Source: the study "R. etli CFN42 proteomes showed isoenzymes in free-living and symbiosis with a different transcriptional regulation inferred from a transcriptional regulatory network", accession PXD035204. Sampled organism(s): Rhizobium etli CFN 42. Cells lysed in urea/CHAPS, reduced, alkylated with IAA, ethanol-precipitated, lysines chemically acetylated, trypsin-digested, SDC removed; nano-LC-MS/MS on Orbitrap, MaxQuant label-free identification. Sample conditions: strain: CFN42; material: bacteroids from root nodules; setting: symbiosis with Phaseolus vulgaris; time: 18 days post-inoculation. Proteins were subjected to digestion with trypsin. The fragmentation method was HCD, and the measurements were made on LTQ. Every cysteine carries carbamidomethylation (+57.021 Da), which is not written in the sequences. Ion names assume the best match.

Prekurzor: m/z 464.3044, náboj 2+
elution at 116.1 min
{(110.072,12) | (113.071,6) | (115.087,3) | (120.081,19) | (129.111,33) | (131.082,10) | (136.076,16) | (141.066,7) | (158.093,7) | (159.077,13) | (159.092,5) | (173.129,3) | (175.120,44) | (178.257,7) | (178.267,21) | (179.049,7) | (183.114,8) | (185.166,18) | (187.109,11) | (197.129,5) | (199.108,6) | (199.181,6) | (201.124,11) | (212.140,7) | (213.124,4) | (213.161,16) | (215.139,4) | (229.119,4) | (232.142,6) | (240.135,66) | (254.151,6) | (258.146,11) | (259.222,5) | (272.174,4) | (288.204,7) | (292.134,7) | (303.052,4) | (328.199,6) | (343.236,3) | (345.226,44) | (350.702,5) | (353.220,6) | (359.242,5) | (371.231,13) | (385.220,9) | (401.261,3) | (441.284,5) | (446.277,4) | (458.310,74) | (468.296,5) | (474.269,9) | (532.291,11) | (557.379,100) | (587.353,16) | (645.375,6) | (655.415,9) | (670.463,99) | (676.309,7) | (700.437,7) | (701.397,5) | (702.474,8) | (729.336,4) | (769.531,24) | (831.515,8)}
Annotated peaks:
557.379 y5
670.463 y6
458.310 y4
240.135 b3-H2O
345.226 y3
175.120 y1
769.531 y7
185.166 internal-VL-CO
213.161 internal-VL
371.231 b4
159.077 b2
258.146 b3
201.124 internal-TV
131.082 a2
183.114 internal-TV-H2O
141.066 b2-H2O
288.204 y2
158.093 y1-NH3
353.220 b4-H2O
328.199 y3-NH3
441.284 y4-NH3
173.129 internal-TV-CO
343.236 a4
Leading candidate: GTVLVLGLR (confident, 99%)
Chemical formula: C42H78N12O11; Monoisotopic mass: 926.5913 Da; Matched intensity: 65%; Bonds covered: 7 of 8; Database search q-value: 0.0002; From protein: Membrane-anchored protein (redA, Q2K031); Protein positions: 141-149; Protein's organism: Rhizobium etli; Residues whose order the peaks leave open: G1-T2